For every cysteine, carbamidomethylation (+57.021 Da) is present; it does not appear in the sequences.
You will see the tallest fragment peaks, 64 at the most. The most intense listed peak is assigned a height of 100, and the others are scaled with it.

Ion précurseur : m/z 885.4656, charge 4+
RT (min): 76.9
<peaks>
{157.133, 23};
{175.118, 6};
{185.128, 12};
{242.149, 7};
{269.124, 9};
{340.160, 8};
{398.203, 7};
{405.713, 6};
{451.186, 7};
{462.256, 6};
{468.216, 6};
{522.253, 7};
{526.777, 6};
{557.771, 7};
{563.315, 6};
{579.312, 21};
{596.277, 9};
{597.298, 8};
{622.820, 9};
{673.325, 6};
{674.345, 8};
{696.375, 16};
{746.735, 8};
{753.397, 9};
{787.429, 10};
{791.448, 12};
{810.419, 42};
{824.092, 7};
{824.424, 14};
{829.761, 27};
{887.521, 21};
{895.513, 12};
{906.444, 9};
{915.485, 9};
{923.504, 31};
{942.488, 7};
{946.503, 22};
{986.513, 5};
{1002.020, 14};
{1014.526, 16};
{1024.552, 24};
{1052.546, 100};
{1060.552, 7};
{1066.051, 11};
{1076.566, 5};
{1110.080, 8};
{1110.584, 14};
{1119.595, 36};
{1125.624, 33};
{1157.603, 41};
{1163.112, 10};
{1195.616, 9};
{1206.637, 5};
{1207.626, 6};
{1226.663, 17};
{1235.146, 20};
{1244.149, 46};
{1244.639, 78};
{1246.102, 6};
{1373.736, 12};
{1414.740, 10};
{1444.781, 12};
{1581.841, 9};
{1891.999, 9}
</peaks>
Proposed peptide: SRPQGAVGGLEPGNAQQPNVHAFTPLQLQELER - probable
Modifications: none
Chemical formula: C153H244N48O49
Error: +7.2 ppm
From protein: Rhox homeobox family member 2 (RHOXF2, Q9BQY4)
Precursor neutral mass: 3537.833 Da
Residues whose order the peaks leave open: S1-V7, G13-N14, A15-Q17, P18-V20, P25-L26, Q29-E32
Interpreted peaks:
mz,ion
175.118,y1
242.149,internal-LQ
269.124,internal-PGN
340.160,internal-QPN
405.713,b9(2+)
462.256,b10(2+)
468.216,internal-QQPN
526.777,b11(2+)
563.315,y9(2+)
596.277,internal-PGNAQQ
674.345,y5
696.375,b7
753.397,b8
787.429,y6
810.419,b9
829.761,y22(3+)
895.513,a10
915.485,y7
923.504,b10
946.503,y16(2+)
1002.020,y17-17(2+)
1024.552,a11
1052.546,b11
1066.051,y18-17(2+)
1110.080,y19(2+)
1110.584,y19(2+) isotope
1125.624,y9
1195.616,y21(2+)
1226.663,y10
1244.149,y22(2+)
1373.736,y11
1444.781,y12
1581.841,y13
1891.999,y16

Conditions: Organism: Homo sapiens. The sample: strain: NB4; material: cells; medium: RPMI-1640; method: label-free nanoLC-MS/MS, Q Exactive, Top10 HCD. Dissociation method: HCD.